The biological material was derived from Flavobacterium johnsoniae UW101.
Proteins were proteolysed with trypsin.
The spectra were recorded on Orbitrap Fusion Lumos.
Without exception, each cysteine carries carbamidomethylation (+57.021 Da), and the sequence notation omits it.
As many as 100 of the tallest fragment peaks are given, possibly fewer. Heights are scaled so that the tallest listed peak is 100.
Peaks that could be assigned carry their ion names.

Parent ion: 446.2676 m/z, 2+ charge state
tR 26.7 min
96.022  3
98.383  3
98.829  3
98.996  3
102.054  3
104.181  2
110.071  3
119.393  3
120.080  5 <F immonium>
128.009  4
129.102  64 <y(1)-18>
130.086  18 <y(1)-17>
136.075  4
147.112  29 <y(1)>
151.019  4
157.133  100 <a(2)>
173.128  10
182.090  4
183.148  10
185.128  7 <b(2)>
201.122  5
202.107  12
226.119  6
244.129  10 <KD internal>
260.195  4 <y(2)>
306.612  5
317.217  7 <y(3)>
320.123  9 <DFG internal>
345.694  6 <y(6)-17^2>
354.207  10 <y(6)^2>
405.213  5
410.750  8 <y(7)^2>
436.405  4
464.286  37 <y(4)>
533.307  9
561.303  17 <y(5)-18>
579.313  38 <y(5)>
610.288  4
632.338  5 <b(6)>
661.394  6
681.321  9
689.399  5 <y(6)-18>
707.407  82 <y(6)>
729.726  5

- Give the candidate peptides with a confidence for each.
  AIKDFGIK
Certainty: 0.99

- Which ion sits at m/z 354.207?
  At m/z 354.207 the ion is y(6)^2, which denotes the last 6 residues (KDFGIK), charge 2+.

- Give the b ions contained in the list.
  b2 and b6.

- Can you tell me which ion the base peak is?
  It is a(2) at m/z 157.133: the first 2 residues (AI), charge 1+, minus CO.

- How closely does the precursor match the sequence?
  We calculate m/z 446.2686, so the error is -2.1 ppm.